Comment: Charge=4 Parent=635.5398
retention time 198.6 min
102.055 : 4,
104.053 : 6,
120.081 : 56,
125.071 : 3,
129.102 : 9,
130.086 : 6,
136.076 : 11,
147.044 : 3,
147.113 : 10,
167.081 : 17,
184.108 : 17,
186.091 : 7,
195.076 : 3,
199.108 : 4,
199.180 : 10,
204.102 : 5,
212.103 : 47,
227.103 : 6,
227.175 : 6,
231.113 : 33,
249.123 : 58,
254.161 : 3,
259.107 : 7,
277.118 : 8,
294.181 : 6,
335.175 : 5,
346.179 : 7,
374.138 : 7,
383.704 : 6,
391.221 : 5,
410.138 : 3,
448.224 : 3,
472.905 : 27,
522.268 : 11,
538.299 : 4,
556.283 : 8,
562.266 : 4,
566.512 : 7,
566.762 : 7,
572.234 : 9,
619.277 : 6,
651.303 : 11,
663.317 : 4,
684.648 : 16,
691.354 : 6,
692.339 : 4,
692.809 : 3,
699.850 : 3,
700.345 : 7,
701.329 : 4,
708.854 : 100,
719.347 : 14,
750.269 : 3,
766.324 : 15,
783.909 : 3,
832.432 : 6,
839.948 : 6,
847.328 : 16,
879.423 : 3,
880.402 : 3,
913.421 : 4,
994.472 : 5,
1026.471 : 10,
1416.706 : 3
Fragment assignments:
708.85 → y12(2+)
249.12 → a2
120.08 → imm F
212.10 → internal-PN
472.91 → y12(3+)
184.11 → internal-PN-CO
684.65 → y17(3+)
522.27 → y5
147.11 → y1
129.10 → y1-H2O
277.12 → b2
259.11 → b2-H2O
566.76 → y19(4+)+i
700.35 → y12-NH3(2+)
374.14 → internal-PEM(+15.99)
566.51 → y19(4+)
346.18 → a3
227.10 → internal-PE
130.09 → y1-NH3
294.18 → y2
104.05 → imm M
391.22 → internal-PRH
199.11 → internal-PE-CO
102.06 → a1
913.42 → y15(2+)
879.42 → y8
254.16 → internal-PR
410.14 → internal-M(+15.99)FD
1416.71 → y12
448.22 → y4-NH3
699.85 → y12-H2O(2+)
Shortlist:
* EFPNPEM(+15.99)FDPRHFLDEGGNFK	99%
Mods: oxidation on M7
Molecular formula: C115H159N29O35S
Calculated mass: 2538.1274 Da
Error: +1.1 ppm
Protein match: Cytochrome P450 2C19 (CYP2C19, P33261)
Protein positions: 400-420
Precursor neutral mass: 2538.130 Da
Order not fixed by the main ion series: E1-F2, P3-N4, P5-E6, M7-D9, P10-F13, L14-E16, G17-N19

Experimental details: The sample material stems from Homo sapiens. The sample: method: Q Exactive, LC-MS/MS. Proteins were digested with trypsin. Fragmentation was carried out by HCD.